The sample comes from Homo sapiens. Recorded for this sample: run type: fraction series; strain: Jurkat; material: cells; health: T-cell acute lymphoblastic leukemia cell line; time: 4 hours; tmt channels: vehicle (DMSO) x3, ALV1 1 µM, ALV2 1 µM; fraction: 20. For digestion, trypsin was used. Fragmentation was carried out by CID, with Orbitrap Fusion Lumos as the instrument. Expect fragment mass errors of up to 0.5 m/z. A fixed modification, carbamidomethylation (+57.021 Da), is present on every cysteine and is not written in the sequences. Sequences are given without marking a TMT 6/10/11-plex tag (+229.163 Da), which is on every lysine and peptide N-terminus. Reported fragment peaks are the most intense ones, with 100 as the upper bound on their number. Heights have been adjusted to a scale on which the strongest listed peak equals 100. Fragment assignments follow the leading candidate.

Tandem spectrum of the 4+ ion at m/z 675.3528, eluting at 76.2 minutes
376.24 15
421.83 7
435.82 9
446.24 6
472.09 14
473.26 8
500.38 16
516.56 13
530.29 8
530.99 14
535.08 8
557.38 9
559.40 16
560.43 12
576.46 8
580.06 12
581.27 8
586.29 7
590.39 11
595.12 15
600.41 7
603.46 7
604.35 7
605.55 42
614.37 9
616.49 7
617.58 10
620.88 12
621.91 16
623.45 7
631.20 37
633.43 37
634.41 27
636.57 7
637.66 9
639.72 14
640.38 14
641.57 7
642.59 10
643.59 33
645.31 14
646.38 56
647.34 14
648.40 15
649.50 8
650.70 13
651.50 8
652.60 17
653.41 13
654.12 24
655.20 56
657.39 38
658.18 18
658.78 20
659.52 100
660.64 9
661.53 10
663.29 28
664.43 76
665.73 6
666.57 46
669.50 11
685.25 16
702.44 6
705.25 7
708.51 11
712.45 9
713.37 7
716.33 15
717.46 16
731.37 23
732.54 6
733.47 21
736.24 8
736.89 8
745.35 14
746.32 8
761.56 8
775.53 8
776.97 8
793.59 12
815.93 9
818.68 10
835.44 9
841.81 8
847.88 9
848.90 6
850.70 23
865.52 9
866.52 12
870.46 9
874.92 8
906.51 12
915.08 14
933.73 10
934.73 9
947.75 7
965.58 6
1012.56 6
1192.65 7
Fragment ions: y1 at 376.24; y9^2+ at 605.55; y12^2+ at 793.59; y13^2+ at 850.70; y14^2+ at 915.08; b4 at 646.38; b5 at 733.47; b6 at 870.46; b6^2+ at 435.82; b7^2+ at 500.38; b8^2+ at 557.38; b9^2+ at 614.37; b11^2+ at 745.35; b4 M+1 at 647.34
Candidate sequences:
1. ETADSHENNM[+15.9949]DGPISLIRPK - confident, 99%
Modified residues: oxidation on M10
Monoisotopic mass: 2697.3798 Da
Precursor error: +0.9 ppm
Cleavages seen: 8 of 19
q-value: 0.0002
Source protein: Zinc finger protein Helios (IKZF2, Q9UKS7)
Position in protein: 371-390
Protein's organism: Homo sapiens
Observed mass: 2697.382 Da
Order not shown by the fragments: E1-D4, M10-D11, G12-P19